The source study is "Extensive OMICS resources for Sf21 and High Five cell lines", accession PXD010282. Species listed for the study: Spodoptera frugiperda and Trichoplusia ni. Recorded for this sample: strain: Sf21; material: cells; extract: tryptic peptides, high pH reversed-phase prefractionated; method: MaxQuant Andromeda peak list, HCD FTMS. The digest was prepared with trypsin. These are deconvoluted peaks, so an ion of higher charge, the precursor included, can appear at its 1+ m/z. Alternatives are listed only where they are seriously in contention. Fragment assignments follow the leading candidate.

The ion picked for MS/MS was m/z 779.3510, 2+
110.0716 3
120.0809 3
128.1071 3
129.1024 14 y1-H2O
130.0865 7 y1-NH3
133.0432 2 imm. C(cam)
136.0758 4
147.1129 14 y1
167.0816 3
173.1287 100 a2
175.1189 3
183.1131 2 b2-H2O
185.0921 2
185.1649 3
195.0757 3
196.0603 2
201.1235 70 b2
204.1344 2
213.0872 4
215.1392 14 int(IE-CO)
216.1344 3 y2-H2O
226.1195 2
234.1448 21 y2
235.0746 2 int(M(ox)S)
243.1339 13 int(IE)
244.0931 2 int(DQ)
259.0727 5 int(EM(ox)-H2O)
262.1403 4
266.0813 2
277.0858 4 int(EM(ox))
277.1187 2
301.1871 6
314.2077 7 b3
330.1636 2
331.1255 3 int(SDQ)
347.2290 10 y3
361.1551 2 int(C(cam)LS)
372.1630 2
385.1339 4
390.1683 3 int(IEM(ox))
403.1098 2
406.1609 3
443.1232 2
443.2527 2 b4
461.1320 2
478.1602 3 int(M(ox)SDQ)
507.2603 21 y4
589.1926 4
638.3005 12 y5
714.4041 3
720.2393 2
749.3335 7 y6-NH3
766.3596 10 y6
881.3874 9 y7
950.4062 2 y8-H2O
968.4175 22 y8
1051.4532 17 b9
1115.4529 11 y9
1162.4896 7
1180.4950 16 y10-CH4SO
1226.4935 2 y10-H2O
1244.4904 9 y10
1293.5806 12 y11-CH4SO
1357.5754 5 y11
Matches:
  TVIEM(ox)SDQMC(cam)LSK	secure, 99%
Mods: oxidation on M5 and carbamidomethylation on C10; Elemental formula: C62H108N16O24S3; Precursor error: -0.6 ppm; Cleavages seen: 11 of 12; Neutral mass: 1556.687 Da; Cleavage: one end was not made by the enzyme